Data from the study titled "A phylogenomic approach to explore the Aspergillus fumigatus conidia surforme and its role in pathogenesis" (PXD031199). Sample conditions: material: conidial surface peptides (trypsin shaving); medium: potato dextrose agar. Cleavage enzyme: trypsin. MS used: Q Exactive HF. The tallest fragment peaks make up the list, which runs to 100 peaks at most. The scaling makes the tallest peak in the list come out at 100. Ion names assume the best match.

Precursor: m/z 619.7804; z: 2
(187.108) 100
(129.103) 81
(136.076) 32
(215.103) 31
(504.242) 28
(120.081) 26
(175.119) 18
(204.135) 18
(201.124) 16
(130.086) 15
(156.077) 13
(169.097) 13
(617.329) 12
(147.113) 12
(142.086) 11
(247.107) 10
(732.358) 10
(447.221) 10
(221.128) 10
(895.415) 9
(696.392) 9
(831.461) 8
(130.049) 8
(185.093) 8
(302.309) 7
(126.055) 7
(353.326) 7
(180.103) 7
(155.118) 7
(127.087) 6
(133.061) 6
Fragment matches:
- 129.103: y1-H2O+
- 130.086: y1-NH3+
- 136.076: imm. Y
- 147.113: y1+
- 187.108: a2+
- 204.135: y2+
- 215.103: b2+
- 447.221: y5+
- 504.242: y6+
- 617.329: y7+
- 732.358: y8+
- 895.415: y9+
Peptide call: DVEYDLGGGEGK
Match confidence: 99%
Not ruled out: none
Chemical formula: C52H79N13O22; Theoretical neutral mass: 1237.5463 Da; Cleavages seen: 8 of 11; Specificity: one end was not made by the enzyme